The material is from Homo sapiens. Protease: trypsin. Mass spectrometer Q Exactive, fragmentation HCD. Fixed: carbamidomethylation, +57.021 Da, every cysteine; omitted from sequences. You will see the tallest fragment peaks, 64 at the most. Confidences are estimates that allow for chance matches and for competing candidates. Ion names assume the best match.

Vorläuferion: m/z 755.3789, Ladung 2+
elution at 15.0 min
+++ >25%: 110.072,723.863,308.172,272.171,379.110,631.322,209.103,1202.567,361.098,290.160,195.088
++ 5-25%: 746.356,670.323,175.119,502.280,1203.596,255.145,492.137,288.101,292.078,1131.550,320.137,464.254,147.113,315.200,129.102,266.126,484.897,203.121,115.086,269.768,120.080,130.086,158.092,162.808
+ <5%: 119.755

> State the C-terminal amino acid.
R, that is, arginine.

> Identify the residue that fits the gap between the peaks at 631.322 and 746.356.
The residue matching the gap of 115.034 is aspartate (D), residue mass 115.027.

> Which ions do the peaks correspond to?
175.119: y1+ +R
272.171: y2+ +P
502.280: y4+ +MV
631.322: y5+ +E
746.356: y6+ +D
1131.550: y9+ +EQK
1202.567: y10+ +A
670.323: y11++ +H
308.172: b3+ +LGH
158.092: y1-NH3+
255.145: y2-NH3+
290.160: b3-H2O+
195.088: GH internal
209.103: HA internal
266.126: GHA internal
110.072: H immonium

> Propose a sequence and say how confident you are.
LGHAEQKDEMVPR
Est. probability: 99%

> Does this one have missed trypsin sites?
Yes, 1; the enzyme did not cut after K7.

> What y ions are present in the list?
y1, y2, y4, y5, y6, y9, y10 and y11.

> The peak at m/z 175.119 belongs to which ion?
The peak at m/z 175.119 is y1+: the last residue (R), charge 1+.